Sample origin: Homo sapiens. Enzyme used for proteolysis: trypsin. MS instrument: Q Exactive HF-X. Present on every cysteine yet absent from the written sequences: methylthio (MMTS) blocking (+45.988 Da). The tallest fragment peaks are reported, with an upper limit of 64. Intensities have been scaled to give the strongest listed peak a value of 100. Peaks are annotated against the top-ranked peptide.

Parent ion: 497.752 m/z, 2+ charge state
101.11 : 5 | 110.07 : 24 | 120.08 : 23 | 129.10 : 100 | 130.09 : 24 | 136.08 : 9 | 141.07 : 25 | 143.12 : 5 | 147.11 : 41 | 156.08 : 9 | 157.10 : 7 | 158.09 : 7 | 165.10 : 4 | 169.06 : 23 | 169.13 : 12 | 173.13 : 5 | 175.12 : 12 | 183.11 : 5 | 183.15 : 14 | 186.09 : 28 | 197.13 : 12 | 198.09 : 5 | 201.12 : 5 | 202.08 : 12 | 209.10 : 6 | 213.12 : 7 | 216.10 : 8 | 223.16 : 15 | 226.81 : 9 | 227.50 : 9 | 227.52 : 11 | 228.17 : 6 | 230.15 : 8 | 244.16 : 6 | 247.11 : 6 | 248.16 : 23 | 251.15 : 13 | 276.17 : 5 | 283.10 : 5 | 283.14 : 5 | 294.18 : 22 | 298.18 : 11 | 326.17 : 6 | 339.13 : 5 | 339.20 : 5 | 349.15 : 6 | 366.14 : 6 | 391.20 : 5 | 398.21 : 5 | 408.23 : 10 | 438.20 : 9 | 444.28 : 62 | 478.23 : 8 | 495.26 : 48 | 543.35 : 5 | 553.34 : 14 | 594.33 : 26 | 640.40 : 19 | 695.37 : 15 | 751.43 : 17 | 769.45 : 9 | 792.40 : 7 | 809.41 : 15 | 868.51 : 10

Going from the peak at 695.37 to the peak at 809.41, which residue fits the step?
Taking the difference yields 114.04, in agreement with asparagine (N), residue mass 114.04.

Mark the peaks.
147.11 (y1), 294.18 (y2), 408.23 (y3), 495.26 (y4), 594.33 (y5), 695.37 (y6), 809.41 (y7), 186.09 (b2), 129.10 (y1-18), 130.09 (y1-17), 276.17 (y2-18), 391.20 (y3-17), 478.23 (y4-17), 792.40 (y7-17), 169.06 (b2-17), 283.10 (b3-17), 158.09 (a2), 349.15 (internal-SNF), 101.11 (imm. K), 120.08 (imm. F)

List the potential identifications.
1. ANNTVSNFK (99%)

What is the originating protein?
Heat shock protein 105 kDa (HSPH1, Q92598), residues 60 to 68.

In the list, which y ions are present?
y1, y2, y3, y4, y5, y6 and y7.

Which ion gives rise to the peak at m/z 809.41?
That peak, m/z 809.41, is y7: the last 7 residues (NTVSNFK), charge 1+.